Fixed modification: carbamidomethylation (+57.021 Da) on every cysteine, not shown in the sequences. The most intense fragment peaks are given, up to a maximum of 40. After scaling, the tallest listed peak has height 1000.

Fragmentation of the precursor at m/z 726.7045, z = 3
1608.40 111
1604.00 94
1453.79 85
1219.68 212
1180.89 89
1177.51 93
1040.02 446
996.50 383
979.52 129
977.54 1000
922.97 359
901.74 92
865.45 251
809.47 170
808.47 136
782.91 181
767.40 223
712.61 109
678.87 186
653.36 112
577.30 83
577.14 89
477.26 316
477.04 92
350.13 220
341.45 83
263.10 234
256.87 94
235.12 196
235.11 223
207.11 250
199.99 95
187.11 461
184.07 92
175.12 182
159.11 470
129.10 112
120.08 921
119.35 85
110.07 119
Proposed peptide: VSFDFEPHK(+114.04)PINTTLYR
Probability: 99%
Modifications: a diglycine remnant of ubiquitin on K9
Calculated mass: 2177.0906 Da
Share of listed intensity explained: 79%
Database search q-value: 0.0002
Source protein: Peptide chain release factor erf arf subunit 1 (A0A0F7SI47)
Location: 94-110
Protein's organism: Phaffia rhodozyma
Stretches of unproven order: F5-E6, P10-I11, T13-Y16
Assignments: 977.54 [y8] | 120.08 [immonium F] | 159.11 [a2] | 187.11 [b2] | 1040.02 [y16 2+] | 996.50 [y15 2+] | 922.97 [y14 2+] | 477.26 [int(PHK(+114.04))] | 865.45 [y13 2+] | 207.11 [int(SF-CO)] | 263.10 [int(FD)] | 767.40 [y6] | 235.11 [int(SF)] | 350.13 [int(SFD)] | 1219.68 [y9] | 235.12 [int(PH)] | 678.87 [y10 2+] | 175.12 [y1] | 782.91 [y12-H2O 2+] | 110.07 [immonium H] | 653.36 [y5] | 1453.79 [y11]

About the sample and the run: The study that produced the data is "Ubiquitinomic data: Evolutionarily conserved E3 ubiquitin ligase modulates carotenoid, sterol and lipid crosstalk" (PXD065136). The material is from Phaffia rhodozyma. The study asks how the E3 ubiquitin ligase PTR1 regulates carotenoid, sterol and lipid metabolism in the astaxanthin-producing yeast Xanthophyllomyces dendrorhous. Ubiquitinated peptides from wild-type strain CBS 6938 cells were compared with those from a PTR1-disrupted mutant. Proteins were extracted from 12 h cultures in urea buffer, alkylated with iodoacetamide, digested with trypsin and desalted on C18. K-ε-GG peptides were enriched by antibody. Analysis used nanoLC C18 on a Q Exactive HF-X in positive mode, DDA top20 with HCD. Sample conditions: strain: CBS 6938; material: cells; time: 12 h culture; extract: K-ε-GG ubiquitin remnant peptide enrichment. The proteins had been digested by trypsin. Instrument: Q Exactive HF-X (fragmentation by HCD).